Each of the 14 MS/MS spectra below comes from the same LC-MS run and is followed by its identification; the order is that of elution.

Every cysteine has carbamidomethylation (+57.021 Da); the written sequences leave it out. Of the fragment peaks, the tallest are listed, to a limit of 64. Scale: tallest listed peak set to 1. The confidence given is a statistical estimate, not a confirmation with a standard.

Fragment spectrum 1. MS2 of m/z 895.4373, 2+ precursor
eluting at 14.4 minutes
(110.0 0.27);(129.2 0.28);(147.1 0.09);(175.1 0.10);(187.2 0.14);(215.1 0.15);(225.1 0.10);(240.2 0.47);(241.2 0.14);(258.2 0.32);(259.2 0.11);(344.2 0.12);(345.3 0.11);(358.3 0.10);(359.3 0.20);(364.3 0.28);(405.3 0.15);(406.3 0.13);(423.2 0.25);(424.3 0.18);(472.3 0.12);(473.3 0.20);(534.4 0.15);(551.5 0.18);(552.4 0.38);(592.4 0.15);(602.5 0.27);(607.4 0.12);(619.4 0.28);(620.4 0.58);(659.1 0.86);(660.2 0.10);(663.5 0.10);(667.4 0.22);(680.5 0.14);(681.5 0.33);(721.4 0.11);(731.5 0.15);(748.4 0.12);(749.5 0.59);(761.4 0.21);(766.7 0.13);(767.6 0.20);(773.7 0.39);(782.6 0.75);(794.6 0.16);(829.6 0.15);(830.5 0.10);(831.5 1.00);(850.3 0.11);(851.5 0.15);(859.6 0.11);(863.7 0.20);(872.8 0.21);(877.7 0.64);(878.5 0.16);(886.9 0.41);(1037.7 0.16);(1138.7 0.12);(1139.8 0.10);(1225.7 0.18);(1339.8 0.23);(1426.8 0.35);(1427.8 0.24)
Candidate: LLHSNSTSSSASSASTPR, 90%
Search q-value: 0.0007; Observed mass: 1788.860 Da
Ions assigned: [(110.0, "immonium H"), (175.1, "y1"), (364.3, "b3"), (423.2, "a4 or y9-H2O²⁺"), (773.7, "y16-H2O²⁺"), (782.6, "y16²⁺"), (863.7, "y9"), (886.9, "p-H2O²⁺"), (1037.7, "y11"), (1138.7, "y12"), (1139.8, "y12 M+1"), (1225.7, "y13"), (1339.8, "y14"), (1426.8, "y15"), (1427.8, "y15 M+1")]

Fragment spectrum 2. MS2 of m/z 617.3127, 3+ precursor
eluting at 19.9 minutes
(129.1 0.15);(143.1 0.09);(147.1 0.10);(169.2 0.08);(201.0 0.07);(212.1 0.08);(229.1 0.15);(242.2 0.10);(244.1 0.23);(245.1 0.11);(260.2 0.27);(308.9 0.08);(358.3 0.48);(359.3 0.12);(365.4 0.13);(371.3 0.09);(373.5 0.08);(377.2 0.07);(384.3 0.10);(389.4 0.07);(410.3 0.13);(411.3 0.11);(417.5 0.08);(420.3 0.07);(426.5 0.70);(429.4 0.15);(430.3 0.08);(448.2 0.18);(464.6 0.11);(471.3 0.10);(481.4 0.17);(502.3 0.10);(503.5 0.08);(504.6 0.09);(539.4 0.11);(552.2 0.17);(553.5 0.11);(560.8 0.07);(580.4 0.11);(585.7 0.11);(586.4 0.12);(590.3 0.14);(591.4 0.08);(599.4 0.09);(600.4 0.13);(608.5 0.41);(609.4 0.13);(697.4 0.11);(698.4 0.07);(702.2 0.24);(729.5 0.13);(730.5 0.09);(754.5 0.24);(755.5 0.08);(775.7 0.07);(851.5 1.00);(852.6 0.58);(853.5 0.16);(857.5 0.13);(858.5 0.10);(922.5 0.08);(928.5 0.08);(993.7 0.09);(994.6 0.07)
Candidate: AASAM(ox)PALQAAPGSAASHPK, 99%
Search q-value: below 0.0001; Observed mass: 1848.916 Da
Ions assigned: [(143.1, "b2"), (147.1, "y1"), (212.1, "b3-H2O"), (244.1, "y2"), (426.5, "y9²⁺"), (448.2, "b5"), (539.4, "y5"), (697.4, "y7"), (702.2, "y15²⁺"), (729.5, "b8"), (754.5, "y8"), (755.5, "y8 M+1"), (775.7, "y16²⁺"), (851.5, "y9"), (857.5, "b9"), (922.5, "y10"), (928.5, "b10"), (993.7, "y11"), (994.6, "y11 M+1")]

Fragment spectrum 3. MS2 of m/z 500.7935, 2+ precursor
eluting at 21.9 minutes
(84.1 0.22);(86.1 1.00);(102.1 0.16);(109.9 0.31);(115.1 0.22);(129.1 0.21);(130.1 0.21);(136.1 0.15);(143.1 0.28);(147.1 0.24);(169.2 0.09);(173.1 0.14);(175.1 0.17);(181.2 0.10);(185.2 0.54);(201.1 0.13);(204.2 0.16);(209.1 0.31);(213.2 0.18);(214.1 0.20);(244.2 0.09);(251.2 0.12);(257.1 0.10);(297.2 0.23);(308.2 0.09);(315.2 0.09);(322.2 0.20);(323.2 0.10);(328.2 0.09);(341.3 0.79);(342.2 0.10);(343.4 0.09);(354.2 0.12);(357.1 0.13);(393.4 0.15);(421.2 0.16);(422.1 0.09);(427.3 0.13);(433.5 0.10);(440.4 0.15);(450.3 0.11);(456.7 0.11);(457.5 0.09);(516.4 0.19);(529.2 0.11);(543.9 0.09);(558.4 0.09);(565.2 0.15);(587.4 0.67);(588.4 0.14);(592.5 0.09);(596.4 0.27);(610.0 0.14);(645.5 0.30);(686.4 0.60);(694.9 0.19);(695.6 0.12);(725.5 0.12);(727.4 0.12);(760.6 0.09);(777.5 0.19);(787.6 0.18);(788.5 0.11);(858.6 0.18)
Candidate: AAATVAANALK, 99%
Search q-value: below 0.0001; Observed mass: 999.572 Da
Ions assigned: [(86.1, "immonium L/I"), (115.1, "a2"), (143.1, "b2"), (147.1, "y1"), (214.1, "b3"), (297.2, "b4-H2O"), (315.2, "b4"), (427.3, "y4-H2O"), (516.4, "y5"), (587.4, "y6"), (588.4, "y6 M+1"), (686.4, "y7"), (787.6, "y8"), (788.5, "y8 M+1"), (858.6, "y9")]

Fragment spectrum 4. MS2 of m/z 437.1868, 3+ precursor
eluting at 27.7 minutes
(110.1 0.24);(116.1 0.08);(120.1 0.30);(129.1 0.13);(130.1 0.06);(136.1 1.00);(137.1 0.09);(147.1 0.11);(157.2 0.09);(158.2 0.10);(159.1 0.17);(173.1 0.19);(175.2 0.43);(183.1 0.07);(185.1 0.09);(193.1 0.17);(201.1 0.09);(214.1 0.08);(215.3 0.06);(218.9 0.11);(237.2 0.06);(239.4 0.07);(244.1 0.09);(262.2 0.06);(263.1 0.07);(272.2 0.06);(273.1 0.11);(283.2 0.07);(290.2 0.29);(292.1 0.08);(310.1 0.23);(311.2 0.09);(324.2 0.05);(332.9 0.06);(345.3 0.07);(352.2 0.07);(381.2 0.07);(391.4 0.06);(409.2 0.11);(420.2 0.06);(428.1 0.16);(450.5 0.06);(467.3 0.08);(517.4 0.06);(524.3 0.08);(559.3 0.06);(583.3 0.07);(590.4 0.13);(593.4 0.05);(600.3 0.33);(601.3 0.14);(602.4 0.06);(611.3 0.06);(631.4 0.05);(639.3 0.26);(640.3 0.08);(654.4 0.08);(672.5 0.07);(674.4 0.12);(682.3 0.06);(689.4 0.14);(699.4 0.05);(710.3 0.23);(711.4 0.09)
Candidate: GDHVDDAYFDR, 99%
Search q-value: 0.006; Observed mass: 1308.539 Da
Ions assigned: [(110.1, "immonium H"), (120.1, "immonium F"), (136.1, "immonium Y"), (157.2, "y1-H2O"), (173.1, "b2"), (175.2, "y1"), (272.2, "y2-H2O"), (290.2, "y2"), (292.1, "b3-H2O"), (310.1, "b3"), (409.2, "b4"), (420.2, "y3-NH3"), (524.3, "b5"), (583.3, "y4-NH3"), (600.3, "y4"), (601.3, "y4 M+1"), (639.3, "b6"), (640.3, "b6 M+1"), (710.3, "b7"), (711.4, "b7 M+1")]

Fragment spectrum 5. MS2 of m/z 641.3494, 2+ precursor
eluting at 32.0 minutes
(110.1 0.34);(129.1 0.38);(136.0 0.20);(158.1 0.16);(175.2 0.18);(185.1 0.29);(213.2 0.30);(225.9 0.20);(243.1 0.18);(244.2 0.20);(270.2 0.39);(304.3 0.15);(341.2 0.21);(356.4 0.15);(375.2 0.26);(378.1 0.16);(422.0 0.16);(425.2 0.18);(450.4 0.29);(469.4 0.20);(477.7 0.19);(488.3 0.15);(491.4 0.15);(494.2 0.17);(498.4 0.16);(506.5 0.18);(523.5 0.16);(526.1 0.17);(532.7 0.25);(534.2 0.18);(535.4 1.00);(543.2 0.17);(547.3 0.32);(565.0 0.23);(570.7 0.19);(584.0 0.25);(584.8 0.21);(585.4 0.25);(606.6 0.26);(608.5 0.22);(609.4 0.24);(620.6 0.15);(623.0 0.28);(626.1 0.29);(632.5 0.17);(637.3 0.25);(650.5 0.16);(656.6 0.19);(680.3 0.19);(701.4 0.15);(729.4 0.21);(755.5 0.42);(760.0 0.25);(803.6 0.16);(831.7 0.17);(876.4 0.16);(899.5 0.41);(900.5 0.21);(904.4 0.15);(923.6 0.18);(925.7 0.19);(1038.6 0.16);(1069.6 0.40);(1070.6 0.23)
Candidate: LVGLGSHAGDSLR, 99%
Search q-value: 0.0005; Observed mass: 1280.684 Da
Ions assigned: [(110.1, "immonium H"), (158.1, "y1-NH3"), (175.2, "y1"), (185.1, "a2"), (213.2, "b2"), (270.2, "b3"), (375.2, "y3"), (450.4, "y9²⁺"), (535.4, "y11²⁺"), (547.3, "y5"), (632.5, "p-H2O²⁺"), (755.5, "y7"), (899.5, "y9"), (900.5, "y9 M+1"), (1069.6, "y11"), (1070.6, "y11 M+1")]

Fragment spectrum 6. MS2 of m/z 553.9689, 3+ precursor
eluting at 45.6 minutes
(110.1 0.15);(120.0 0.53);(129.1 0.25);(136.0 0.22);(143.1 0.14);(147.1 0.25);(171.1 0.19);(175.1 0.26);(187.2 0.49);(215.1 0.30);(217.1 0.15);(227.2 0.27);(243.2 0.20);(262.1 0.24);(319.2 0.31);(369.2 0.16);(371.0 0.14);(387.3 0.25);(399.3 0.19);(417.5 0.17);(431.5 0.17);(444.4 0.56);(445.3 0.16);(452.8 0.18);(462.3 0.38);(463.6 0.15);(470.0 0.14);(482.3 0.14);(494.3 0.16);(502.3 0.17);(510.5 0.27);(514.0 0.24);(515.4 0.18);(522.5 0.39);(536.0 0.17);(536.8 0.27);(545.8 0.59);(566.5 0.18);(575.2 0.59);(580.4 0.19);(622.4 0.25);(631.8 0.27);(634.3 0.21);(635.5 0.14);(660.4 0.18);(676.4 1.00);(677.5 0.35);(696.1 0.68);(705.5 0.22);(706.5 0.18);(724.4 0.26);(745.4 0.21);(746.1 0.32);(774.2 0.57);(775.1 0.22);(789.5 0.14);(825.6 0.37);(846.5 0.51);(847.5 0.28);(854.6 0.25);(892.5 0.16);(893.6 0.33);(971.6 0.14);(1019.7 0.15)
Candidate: LGVEIEADKGSVTSVR, 99%
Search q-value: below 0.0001; Observed mass: 1658.885 Da
Ions assigned: [(143.1, "a2"), (171.1, "b2"), (175.1, "y1"), (399.3, "b4"), (417.5, "y8²⁺"), (462.3, "y4"), (494.3, "b5-H2O"), (575.2, "y11²⁺"), (631.8, "y12²⁺"), (696.1, "y13²⁺"), (705.5, "y7"), (745.4, "y14²⁺"), (774.2, "y15²⁺"), (1019.7, "y10")]

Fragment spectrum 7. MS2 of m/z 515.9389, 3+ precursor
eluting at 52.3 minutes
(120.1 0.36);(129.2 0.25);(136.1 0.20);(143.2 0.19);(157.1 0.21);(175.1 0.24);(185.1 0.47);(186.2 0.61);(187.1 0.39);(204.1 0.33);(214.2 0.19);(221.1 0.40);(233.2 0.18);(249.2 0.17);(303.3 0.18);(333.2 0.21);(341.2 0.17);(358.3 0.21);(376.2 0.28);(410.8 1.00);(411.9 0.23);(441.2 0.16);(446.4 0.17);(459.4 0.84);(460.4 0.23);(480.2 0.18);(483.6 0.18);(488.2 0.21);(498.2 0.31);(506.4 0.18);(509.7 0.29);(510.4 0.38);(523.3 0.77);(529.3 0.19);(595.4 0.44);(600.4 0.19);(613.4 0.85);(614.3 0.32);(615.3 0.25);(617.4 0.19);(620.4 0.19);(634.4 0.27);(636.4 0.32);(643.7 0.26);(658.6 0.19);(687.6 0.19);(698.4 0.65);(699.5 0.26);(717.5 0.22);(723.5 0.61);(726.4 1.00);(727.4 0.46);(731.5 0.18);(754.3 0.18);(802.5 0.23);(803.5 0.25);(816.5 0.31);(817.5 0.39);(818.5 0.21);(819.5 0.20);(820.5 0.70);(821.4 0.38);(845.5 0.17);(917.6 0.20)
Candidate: NSRPASLPSIFGDGK, 99%
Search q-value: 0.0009; Observed mass: 1544.795 Da
Ions assigned: [(120.1, "immonium F"), (129.2, "y1-H2O"), (185.1, "b2-NH3"), (186.2, "y2-H2O"), (204.1, "y2"), (341.2, "b3-NH3"), (358.3, "b3"), (376.2, "y4"), (410.8, "y8²⁺"), (523.3, "y5"), (613.4, "b6"), (636.4, "y6"), (723.5, "y7"), (726.4, "b7"), (727.4, "b7 M+1"), (802.5, "y8-H2O"), (820.5, "y8"), (821.4, "y8 M+1")]

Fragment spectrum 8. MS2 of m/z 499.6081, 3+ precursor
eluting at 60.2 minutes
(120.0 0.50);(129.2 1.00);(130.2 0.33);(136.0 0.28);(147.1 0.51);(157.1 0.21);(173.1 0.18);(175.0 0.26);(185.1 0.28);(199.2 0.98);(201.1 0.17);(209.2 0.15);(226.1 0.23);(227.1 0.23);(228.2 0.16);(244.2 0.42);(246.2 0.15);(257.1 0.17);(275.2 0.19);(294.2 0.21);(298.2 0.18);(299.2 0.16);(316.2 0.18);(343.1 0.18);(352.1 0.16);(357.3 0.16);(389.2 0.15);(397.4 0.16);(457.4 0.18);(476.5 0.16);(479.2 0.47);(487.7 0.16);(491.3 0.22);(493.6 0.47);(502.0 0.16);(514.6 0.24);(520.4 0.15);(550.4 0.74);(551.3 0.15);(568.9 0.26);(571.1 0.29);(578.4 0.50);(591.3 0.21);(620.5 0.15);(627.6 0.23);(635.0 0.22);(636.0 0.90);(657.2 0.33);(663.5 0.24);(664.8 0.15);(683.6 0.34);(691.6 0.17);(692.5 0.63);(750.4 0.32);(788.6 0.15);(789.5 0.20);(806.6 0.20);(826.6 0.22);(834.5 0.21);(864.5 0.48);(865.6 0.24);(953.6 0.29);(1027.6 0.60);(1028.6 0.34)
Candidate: ILDKYNSLANAFK, 99%
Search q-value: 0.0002; Observed mass: 1495.802 Da
Ions assigned: [(120.0, "immonium F"), (129.2, "y1-H2O"), (136.0, "immonium Y"), (147.1, "y1"), (199.2, "a2"), (209.2, "b2-H2O"), (294.2, "y2"), (479.2, "y4"), (493.6, "p-H2O³⁺"), (514.6, "y9²⁺"), (550.4, "y5"), (551.3, "y5 M+1"), (578.4, "y10²⁺"), (636.0, "y11²⁺"), (663.5, "y6"), (692.5, "y12²⁺"), (750.4, "y7"), (834.5, "b7"), (864.5, "y8"), (865.6, "y8 M+1"), (1027.6, "y9"), (1028.6, "y9 M+1")]

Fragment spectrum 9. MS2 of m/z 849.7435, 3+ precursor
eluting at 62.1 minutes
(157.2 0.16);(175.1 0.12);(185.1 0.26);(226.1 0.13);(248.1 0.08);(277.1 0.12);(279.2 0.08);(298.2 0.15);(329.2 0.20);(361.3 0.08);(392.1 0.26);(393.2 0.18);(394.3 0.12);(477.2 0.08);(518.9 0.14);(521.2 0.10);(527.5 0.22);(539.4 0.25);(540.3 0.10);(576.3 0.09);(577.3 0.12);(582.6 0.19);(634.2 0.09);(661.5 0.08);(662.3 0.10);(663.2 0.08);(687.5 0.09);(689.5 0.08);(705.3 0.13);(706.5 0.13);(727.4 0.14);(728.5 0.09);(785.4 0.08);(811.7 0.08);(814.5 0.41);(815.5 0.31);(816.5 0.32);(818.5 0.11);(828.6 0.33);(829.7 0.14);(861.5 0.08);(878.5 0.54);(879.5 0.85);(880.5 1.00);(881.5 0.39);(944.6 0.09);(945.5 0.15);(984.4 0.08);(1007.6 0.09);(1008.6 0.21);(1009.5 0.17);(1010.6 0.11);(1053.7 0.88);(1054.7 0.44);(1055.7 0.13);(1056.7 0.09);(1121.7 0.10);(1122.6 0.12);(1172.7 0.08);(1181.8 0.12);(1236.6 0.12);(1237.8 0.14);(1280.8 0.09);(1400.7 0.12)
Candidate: SCSSPSFSGSPSVVQPQTSTPLPGR, 90%
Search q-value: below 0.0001; Observed mass: 2546.209 Da
Ions assigned: [(157.2, "y1-H2O"), (175.1, "y1"), (248.1, "b2"), (329.2, "y3"), (527.5, "y10²⁺"), (539.4, "y5"), (540.3, "y5 M+1"), (634.2, "b13²⁺"), (727.4, "y7"), (828.6, "y8"), (829.7, "y8 M+1"), (945.5, "b19-H2O²⁺"), (984.4, "b10"), (1053.7, "y10 or b21²⁺"), (1181.8, "y11"), (1280.8, "y12")]

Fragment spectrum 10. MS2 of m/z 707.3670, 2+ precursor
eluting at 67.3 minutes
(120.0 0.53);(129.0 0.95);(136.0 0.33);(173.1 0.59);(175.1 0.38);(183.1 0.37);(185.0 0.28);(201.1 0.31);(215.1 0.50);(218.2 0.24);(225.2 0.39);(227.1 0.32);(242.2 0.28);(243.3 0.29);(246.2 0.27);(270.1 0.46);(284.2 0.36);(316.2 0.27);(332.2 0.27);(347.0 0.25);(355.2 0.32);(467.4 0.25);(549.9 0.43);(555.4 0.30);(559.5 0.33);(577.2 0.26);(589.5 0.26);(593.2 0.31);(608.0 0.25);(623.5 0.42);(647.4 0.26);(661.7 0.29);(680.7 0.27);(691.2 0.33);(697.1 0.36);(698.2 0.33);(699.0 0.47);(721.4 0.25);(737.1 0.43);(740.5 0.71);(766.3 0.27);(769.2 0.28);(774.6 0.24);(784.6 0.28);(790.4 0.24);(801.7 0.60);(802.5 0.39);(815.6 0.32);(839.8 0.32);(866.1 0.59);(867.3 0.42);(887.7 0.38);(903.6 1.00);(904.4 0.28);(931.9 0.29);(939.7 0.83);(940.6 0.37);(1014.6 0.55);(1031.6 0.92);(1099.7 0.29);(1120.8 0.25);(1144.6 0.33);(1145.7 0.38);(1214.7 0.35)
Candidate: VGLLQYYTEEAK, 99%
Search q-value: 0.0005; Observed mass: 1412.719 Da
Ions assigned: [(129.0, "a2 or y1-H2O"), (136.0, "immonium Y"), (218.2, "y2"), (242.2, "a3"), (270.1, "b3"), (347.0, "y3"), (577.2, "y5"), (740.5, "y6"), (903.6, "y7"), (904.4, "y7 M+1"), (1031.6, "y8"), (1144.6, "y9")]

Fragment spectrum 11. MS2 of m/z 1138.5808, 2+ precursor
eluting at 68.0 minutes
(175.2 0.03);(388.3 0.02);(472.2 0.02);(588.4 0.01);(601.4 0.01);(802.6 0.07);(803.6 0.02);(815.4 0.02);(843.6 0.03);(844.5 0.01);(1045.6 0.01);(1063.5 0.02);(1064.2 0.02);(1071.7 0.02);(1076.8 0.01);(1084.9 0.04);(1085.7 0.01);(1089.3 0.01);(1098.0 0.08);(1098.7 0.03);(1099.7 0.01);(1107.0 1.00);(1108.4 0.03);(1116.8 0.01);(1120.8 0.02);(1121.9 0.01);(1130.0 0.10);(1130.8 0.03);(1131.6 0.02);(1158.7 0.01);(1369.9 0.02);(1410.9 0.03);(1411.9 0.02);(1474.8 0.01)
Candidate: VTRDELEM(ox)KLQDLTAENVR, 90%
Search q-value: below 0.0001; Observed mass: 2275.147 Da
Ions assigned: [(175.2, "y1"), (388.3, "y3"), (588.4, "y5"), (601.4, "b5"), (802.6, "y7"), (803.6, "y7 M+1"), (843.6, "b7"), (844.5, "b7 M+1"), (1130.0, "p-H2O²⁺"), (1474.8, "b12")]

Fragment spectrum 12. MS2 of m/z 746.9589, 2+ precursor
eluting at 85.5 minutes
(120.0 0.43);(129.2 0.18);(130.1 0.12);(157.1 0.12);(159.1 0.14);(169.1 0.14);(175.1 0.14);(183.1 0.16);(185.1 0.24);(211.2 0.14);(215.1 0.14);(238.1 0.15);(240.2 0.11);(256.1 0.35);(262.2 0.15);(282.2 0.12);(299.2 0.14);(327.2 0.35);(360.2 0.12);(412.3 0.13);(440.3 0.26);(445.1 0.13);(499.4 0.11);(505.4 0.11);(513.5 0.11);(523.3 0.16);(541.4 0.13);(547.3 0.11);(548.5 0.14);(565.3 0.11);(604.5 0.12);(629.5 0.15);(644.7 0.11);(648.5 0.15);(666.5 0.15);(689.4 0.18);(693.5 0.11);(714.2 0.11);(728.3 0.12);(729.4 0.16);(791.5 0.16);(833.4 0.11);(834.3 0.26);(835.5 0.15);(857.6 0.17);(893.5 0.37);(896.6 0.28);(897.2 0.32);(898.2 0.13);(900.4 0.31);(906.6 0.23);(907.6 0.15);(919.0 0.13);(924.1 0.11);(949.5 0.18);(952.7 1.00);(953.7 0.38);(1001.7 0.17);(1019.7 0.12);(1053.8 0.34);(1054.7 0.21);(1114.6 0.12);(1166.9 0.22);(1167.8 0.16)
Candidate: SPAALTPLLLQQLK, 90%
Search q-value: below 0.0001; Observed mass: 1491.903 Da
Ions assigned: [(129.2, "y1-H2O"), (157.1, "a2"), (185.1, "b2"), (238.1, "b3-H2O"), (256.1, "b3"), (299.2, "a4"), (327.2, "b4"), (412.3, "a5"), (440.3, "b5"), (523.3, "b6-H2O"), (541.4, "b6"), (629.5, "y5"), (952.7, "y8"), (953.7, "y8 M+1"), (1053.8, "y9"), (1054.7, "y9 M+1"), (1166.9, "y10"), (1167.8, "y10 M+1")]

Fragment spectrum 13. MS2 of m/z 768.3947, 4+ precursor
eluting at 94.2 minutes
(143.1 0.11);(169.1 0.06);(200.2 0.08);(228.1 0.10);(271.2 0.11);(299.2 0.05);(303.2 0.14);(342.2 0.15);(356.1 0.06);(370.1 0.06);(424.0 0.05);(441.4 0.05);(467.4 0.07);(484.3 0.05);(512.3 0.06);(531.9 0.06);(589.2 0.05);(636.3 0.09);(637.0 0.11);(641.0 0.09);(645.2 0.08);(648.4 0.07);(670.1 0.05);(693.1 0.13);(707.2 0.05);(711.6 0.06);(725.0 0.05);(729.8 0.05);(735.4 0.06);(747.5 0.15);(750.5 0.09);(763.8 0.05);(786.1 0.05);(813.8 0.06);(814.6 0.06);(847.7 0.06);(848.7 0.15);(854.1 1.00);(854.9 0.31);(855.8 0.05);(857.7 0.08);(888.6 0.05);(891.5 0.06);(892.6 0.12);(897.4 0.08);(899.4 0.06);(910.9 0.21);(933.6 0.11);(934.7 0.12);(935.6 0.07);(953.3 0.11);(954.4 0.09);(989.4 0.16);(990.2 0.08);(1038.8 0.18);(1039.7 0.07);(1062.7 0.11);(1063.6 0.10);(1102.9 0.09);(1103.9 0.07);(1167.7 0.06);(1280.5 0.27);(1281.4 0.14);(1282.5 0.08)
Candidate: AAAGAGLPEESEEERTLALLESVVETDKR, 99%
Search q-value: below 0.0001; Observed mass: 3069.550 Da
Ions assigned: [(143.1, "b2"), (271.2, "b4"), (303.2, "y2"), (342.2, "b5"), (424.0, "y7²⁺"), (467.4, "y8²⁺"), (484.3, "a7"), (512.3, "b7"), (531.9, "y9²⁺"), (648.4, "y5"), (747.5, "y6"), (854.1, "y22³⁺"), (910.9, "y24³⁺"), (933.6, "y8"), (953.3, "y26³⁺"), (1062.7, "y9"), (1102.9, "y19²⁺"), (1280.5, "y22²⁺")]

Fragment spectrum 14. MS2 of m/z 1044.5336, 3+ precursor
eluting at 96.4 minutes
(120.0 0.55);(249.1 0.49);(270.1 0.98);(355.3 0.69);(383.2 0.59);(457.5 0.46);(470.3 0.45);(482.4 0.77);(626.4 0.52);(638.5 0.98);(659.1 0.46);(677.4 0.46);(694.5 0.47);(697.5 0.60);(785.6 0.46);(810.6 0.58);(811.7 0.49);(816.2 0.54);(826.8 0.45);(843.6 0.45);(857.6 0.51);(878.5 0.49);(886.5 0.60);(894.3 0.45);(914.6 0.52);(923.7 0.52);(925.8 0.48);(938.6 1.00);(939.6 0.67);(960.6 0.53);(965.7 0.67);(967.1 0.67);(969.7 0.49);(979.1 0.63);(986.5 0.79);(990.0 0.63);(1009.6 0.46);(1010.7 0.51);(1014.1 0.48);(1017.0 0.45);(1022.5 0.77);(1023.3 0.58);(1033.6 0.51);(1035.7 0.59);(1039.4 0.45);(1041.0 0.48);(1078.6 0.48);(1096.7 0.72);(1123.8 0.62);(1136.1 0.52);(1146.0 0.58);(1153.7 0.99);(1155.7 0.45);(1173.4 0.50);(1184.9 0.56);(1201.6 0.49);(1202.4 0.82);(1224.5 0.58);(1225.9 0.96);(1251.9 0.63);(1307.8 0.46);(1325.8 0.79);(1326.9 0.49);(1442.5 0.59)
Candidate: FTPGDIVGVFEGPYAQQTAGSAGALASGVVHK, 99%
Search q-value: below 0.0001; Observed mass: 3130.579 Da
Ions assigned: [(120.0, "immonium F"), (249.1, "b2"), (383.2, "y3"), (482.4, "y4"), (626.4, "y6"), (697.5, "y7"), (810.6, "y8"), (886.5, "b9"), (938.6, "y10"), (939.6, "y10 M+1"), (990.0, "b19²⁺"), (1009.6, "y11"), (1033.6, "b10"), (1096.7, "y12"), (1123.8, "y23²⁺"), (1153.7, "y13"), (1173.4, "y24²⁺"), (1201.6, "y25²⁺ or b12-H2O"), (1307.8, "y27²⁺"), (1325.8, "y15 or b28²⁺"), (1442.5, "y30²⁺")]

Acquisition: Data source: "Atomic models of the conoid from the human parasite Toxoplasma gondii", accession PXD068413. This sample is of Toxoplasma gondii origin. Peptides were produced with trypsin as the protease. Run on Orbitrap Eclipse. Fragment tolerance: 0.5 m/z.